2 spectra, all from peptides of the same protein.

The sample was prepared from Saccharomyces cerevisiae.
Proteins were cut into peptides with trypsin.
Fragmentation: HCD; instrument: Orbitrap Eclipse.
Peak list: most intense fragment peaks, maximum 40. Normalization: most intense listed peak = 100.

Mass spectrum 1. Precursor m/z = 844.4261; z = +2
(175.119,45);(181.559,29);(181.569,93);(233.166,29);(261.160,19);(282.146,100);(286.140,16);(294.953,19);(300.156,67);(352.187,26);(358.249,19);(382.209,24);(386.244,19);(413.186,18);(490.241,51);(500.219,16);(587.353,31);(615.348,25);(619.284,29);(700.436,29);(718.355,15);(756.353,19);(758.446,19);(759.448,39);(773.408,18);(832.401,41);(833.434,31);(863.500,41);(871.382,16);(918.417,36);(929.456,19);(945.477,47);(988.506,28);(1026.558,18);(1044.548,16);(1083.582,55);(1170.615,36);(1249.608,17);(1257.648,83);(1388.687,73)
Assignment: EK[+42.0106]MSSGYYLGEILR
Reliability: 98%
Runners-up: none found
Peaks accounted for: y1 175.119, y5 587.353, y6 700.436, y7 863.500, y8 1026.558, y9 1083.582, y10 1170.615, y11 1257.648, y12 1388.687, b2 300.156, b2-18 282.146, b3-18 413.186, b4-18 500.219

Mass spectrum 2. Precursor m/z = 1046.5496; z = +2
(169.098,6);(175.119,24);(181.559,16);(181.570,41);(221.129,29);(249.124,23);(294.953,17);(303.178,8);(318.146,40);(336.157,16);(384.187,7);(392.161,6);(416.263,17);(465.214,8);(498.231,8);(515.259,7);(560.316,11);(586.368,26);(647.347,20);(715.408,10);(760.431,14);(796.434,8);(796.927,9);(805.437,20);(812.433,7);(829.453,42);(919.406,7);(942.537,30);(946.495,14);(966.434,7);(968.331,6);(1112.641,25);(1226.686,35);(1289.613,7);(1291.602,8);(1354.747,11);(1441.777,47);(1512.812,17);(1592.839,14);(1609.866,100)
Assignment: TFSFPASQNK[+42.0106]INEGILQR
Reliability: 99%
Runners-up: none found
Peaks accounted for: y1 175.119, y2 303.178, y3 416.263, y5 586.368, y6 715.408, y7 829.453, y8 942.537, y9 1112.641, y10 1226.686, y11 1354.747, y12 1441.777, y13 1512.812, y14 1609.866, y14^2 805.437, b2 249.124, b3 336.157, y7-17 812.433, y14-17 1592.839, y14-18^2 796.434, y14-17^2 796.927, b3-18 318.146, b4-18 465.214, a2 221.129, internal PA 169.098, internal PASQ 384.187, internal PASQN 498.231

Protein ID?
Hexokinase-2 (HXK2, P04807).

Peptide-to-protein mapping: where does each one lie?
TFSFPASQNKINEGILQR (156-173), EKMSSGYYLGEILR (302-315).

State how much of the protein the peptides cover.
They account for 32 of the protein's 486 residues (7%).